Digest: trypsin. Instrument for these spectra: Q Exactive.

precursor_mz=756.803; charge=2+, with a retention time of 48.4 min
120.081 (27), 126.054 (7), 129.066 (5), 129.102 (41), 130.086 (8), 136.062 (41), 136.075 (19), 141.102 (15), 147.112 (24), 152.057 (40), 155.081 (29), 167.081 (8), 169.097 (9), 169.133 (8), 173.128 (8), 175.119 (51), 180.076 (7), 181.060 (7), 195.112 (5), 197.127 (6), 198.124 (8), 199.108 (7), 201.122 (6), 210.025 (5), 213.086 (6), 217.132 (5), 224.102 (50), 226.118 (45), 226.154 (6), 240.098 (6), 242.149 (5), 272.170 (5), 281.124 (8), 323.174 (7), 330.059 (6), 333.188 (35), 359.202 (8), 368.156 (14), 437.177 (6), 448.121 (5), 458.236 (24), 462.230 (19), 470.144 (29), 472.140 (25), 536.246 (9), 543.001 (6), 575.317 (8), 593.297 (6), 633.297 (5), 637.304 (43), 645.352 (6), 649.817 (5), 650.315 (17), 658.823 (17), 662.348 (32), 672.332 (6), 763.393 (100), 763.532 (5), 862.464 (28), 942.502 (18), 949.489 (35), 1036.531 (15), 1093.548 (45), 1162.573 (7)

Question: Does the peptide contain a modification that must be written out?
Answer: Yes, report phosphorylation on T1 and phosphorylation on S3.

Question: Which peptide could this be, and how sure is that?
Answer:
1. T(+79.97)AS(+79.97)GSSVTSLEGTR: 99%

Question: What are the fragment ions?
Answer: 175.119: y1, 333.188: y3, 462.230: y4, 575.317: y5, 662.348: y6, 763.393: y7, 862.464: y8, 949.489: y9, 1036.531: y10, 1093.548: y11, 1162.573: y12-H3PO4, 155.081: b2-H3PO4

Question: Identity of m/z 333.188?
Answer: m/z 333.188 is labelled y3, which refers to the last 3 residues (GTR), charge 1+.